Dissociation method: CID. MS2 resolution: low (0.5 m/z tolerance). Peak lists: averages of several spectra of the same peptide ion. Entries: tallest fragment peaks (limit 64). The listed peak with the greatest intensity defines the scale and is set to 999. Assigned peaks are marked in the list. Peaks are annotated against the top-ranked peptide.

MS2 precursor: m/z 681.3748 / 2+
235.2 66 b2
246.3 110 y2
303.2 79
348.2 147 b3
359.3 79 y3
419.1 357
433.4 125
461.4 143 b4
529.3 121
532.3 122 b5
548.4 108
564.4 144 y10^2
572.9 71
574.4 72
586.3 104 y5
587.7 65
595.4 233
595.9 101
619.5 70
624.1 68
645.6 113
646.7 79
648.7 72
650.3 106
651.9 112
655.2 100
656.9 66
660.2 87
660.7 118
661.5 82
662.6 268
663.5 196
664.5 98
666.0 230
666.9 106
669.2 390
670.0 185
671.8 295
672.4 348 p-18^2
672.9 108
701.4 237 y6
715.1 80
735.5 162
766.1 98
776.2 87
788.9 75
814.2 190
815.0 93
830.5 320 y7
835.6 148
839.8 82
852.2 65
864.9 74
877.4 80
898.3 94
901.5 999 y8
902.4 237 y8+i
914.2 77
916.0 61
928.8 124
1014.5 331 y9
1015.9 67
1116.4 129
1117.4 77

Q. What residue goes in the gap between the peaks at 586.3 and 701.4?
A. A gap of 115.1 fits aspartate (D), residue mass 115.0.

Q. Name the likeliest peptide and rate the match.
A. YALIAEDNLIAR (prob. 0.99)

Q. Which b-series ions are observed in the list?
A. b2, b3, b4 and b5.

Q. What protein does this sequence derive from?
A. Peroxide stress-activated histidine kinase mak2 (mak2, O14002), residues 2180 to 2191.

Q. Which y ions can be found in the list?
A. y2, y3, y5, y6, y7, y8, y9 and y10.